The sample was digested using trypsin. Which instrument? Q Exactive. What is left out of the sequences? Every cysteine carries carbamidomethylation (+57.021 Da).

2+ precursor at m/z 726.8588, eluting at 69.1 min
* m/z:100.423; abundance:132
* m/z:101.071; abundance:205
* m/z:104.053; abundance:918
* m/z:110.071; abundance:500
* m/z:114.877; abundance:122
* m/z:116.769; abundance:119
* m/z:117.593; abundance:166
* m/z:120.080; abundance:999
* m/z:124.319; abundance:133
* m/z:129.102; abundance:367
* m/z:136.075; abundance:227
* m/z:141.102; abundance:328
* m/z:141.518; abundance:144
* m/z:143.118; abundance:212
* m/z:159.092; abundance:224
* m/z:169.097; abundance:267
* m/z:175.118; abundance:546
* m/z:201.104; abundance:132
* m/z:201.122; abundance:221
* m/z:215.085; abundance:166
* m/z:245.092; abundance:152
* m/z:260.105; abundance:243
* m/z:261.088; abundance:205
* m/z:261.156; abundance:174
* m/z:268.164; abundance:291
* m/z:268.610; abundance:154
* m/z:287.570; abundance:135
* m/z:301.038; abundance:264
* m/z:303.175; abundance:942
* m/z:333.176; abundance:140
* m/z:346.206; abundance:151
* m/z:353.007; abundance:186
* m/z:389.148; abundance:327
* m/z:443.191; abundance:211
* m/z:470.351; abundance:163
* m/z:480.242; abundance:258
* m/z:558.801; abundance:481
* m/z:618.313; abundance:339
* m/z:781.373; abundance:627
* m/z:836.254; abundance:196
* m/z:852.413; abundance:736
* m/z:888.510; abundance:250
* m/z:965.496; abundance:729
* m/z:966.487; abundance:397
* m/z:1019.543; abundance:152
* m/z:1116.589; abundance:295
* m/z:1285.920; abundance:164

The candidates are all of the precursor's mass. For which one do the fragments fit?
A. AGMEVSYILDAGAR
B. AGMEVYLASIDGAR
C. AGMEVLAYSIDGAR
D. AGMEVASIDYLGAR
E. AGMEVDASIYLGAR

Pick C, AGMEVLAYSIDGAR. b and y ions with a match: 5 for A, 6 for B, 8 for C, 5 for D and 5 for E.

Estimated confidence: secure, 99%
Marked peaks:
303.175 → y3
104.053 → imm M
852.413 → y8
965.496 → y9
781.373 → y7
175.118 → y1
618.313 → y6
389.148 → b4
260.105 → b3
136.075 → imm Y
201.122 → int. SI
261.088 → int. ME
101.071 → a2